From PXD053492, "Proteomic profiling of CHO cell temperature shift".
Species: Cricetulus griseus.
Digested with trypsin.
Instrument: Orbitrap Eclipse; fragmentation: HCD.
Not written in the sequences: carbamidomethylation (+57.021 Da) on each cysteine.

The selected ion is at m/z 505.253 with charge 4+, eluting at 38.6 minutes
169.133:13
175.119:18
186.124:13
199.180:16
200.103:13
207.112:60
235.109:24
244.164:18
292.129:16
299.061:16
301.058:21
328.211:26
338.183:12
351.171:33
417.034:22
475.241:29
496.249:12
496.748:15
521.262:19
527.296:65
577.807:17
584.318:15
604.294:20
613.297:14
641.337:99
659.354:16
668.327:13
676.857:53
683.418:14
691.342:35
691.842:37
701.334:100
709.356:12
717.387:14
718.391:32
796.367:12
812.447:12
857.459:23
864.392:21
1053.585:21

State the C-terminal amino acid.
Arginine (R)

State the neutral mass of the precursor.
Neutral mass: 2016.983 Da; formula: (m/z − 1.00728) × 4.

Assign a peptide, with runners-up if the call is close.
  TKKEPVDENLYPEHYR (99%)

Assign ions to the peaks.
175.119: y1, 338.183: y2, 351.171: y5²⁺, 475.241: y3, 521.262: b9²⁺, 577.807: b10²⁺, 604.294: y4, 668.327: int(PVDENL), 683.418: b6, 701.334: y5, 864.392: y6

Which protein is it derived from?
DNA (cytosine-5)-methyltransferase 1 (H671_4g12469, A0A061I9I5), residues 1367 to 1382; it is shared, with other genes numbering 3.

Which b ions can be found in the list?
b6, b9 and b10.